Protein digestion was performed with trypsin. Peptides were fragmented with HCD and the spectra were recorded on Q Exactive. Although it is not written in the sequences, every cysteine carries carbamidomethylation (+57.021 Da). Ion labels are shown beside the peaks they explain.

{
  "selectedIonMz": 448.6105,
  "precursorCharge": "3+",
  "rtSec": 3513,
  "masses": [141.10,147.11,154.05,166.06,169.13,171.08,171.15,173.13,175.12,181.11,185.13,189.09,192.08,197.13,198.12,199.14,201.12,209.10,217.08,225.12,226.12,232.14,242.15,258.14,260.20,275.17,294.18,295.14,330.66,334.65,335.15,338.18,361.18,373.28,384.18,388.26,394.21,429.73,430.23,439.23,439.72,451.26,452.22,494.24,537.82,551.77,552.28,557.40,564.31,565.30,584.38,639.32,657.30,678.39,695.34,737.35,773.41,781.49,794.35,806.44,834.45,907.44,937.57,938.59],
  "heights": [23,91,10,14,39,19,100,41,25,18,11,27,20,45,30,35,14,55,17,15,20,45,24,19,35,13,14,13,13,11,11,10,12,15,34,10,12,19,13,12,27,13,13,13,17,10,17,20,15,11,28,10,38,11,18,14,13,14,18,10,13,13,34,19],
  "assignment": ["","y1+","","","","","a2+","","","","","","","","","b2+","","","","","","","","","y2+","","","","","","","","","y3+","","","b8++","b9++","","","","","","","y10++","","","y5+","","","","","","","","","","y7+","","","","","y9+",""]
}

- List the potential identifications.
  VVAHGVSHAILLK
Assignment confidence: high, 99%

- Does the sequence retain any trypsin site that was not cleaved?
  None present.